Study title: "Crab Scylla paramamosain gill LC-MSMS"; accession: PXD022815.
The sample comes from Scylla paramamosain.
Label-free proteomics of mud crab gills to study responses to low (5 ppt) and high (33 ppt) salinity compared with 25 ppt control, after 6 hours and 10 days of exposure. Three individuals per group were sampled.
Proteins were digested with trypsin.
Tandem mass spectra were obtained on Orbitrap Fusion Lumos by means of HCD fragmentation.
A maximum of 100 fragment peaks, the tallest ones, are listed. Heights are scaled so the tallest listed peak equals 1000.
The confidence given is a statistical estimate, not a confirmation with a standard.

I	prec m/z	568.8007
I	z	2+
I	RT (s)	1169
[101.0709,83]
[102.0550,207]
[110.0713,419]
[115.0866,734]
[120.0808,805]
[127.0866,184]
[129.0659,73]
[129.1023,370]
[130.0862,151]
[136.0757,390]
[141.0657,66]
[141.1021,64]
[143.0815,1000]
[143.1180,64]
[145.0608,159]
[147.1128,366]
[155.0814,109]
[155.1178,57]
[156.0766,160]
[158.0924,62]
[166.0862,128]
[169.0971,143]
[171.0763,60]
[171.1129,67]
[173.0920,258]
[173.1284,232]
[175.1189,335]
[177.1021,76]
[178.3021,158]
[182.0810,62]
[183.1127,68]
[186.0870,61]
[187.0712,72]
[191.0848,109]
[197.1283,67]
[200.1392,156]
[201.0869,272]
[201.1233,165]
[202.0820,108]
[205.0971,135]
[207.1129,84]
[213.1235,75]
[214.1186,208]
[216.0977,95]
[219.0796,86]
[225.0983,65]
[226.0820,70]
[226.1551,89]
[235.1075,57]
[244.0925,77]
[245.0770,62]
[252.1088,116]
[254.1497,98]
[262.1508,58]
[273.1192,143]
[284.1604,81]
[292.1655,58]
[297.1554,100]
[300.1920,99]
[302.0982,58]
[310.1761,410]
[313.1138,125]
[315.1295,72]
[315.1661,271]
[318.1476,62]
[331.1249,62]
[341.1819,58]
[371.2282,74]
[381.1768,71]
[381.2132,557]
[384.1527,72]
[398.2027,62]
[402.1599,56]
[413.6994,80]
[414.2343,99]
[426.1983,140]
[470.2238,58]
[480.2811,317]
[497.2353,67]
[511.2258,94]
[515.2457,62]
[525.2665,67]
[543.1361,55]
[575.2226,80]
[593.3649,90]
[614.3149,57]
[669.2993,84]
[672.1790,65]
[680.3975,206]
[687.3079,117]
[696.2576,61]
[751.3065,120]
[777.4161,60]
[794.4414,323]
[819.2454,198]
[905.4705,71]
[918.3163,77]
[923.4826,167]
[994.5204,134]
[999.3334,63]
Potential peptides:
1. AAAENSLVAYK: 99%
PTMs: none
Chemical formula: C50H81N13O17
Monoisotopic mass: 1135.5873 Da
Precursor mass error: -0.4 ppm
Intensity explained: 45%
Bond coverage: 9 of 10
Protein: 14-3-3 protein epsilon (O3P69_009845, A0AAW0SNI1)
Residues: 230-240
Residues whose order the peaks leave open: none
Fragment matches: 147.1128 y1, 310.1761 y2, 381.2132 y3, 480.2811 y4, 593.3649 y5, 680.3975 y6, 794.4414 y7, 923.4826 y8, 994.5204 y9, 143.0815 b2, 214.1186 b3, 129.1023 y1-H2O, 130.0862 y1-NH3, 292.1655 y2-H2O, 777.4161 y7-NH3, 905.4705 y8-H2O, 115.0866 a2, 297.1554 internal NSL-H2O, 300.1920 internal SLV, 313.1138 internal ENS-H2O, 315.1295 internal AEN, 315.1661 internal NSL, 331.1249 internal ENS, 371.2282 internal SLVA, 402.1599 internal AENS, 414.2343 internal NSLV, 102.0550 Imm-E, 136.0757 Imm-Y